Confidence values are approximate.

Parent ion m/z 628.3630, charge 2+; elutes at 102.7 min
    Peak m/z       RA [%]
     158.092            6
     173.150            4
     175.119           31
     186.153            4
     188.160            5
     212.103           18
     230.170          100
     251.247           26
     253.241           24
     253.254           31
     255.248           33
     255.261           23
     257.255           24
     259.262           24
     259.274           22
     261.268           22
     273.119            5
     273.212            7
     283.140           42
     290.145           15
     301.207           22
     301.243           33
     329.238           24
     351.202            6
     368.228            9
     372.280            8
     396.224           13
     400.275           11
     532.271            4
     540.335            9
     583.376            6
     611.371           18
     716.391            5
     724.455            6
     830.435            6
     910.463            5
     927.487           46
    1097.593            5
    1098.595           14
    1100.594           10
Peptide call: [+229.1629]-VPNAILEDR
ID confidence: confident
Theoretical neutral mass: 1254.7135 Da
Precursor error: -1.6 ppm
Backbone bonds with an ion: 7 of 8
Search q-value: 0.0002
Protein's organism: Mytilus galloprovincialis
Observed mass: 1254.711 Da
What each peak is:
y1-NH3	158.092
y1	175.119
intact tag	230.170
y2-NH3	273.119
int(PNA)	283.140
y2	290.145
a1	301.243
b1	329.238
int(PNAI)	396.224
y4	532.271
b3	540.335
a4	583.376
b4	611.371
y6	716.391
b5	724.455
y7	830.435
y8-NH3	910.463
y8	927.487

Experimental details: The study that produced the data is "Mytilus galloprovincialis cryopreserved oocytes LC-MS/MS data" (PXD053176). The sample originates from Mytilus galloprovincialis. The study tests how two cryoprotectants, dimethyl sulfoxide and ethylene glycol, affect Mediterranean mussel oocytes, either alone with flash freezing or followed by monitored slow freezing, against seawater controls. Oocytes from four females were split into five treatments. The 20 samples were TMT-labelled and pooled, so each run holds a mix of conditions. The sample: material: oocytes; multiplexed conditions: seawater control, DMSO 1.5 M, ethylene glycol 1.5 M, each cryoprotectant with flash freezing or monitored slow freezing; fraction: 3. Enzyme used for proteolysis: trypsin. For these measurements the instrument was LTQ Orbitrap Elite.